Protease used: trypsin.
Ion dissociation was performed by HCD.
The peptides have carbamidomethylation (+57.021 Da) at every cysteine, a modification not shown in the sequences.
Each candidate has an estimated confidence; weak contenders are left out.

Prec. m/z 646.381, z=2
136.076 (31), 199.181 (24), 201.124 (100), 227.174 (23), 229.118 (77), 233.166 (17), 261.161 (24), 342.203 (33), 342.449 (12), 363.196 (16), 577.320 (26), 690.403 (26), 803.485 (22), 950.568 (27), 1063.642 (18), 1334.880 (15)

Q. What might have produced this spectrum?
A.
- DILFIILTTDK: very strong

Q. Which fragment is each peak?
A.
ion	m/z
int. IL-CO	199.181
a2	201.124
int. IL	227.174
b2	229.118
int. LF-CO	233.166
int. LF	261.161
b3	342.203
y5	577.320
y6	690.403
y7	803.485
y8	950.568
y9	1063.642

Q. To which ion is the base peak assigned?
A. m/z 201.124 is due to a2, that is, the first 2 residues (DI), charge 1+, minus CO.

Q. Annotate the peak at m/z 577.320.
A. m/z 577.320 is y5: the last 5 residues (LTTDK), charge 1+.

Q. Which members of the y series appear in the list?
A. y5, y6, y7, y8 and y9.

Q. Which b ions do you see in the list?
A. b2 and b3.